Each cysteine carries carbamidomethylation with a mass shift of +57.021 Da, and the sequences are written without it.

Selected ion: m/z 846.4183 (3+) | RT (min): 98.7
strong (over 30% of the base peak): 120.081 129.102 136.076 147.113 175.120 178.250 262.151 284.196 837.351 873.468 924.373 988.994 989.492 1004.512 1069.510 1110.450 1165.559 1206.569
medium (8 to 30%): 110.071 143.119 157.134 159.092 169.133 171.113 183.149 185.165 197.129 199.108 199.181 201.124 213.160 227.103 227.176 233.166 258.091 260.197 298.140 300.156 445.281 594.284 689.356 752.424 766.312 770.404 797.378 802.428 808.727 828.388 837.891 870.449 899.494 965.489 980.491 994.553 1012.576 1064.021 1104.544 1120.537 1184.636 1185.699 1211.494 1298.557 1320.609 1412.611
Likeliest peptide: EGIKPGGIFLLNSTWSAEEMDSR
Match probability: 99%
Mods: none
Formula: C111H173N29O37S
Intensity explained: 27%
Backbone bonds with an ion: 12 of 22
Precursor neutral mass: 2536.233 Da
Order not fixed by the main ion series: E1-I3, K4-I8, L11-N12, E18-D21
Assigned peaks: Imm-F 120.081, Imm-W 159.092, y1 175.120, y2 262.151, b3 300.156, b8 752.424, y6 766.312, y7 837.351, b9 899.494, y8 924.373, b10-H2O 994.553, b10 1012.576, y9 1110.450, y10 1211.494, y11 1298.557

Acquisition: Sample: Moorella thermoacetica ATCC 39073. Proteolysis was carried out with trypsin. These are HCD spectra acquired on Orbitrap Fusion Lumos.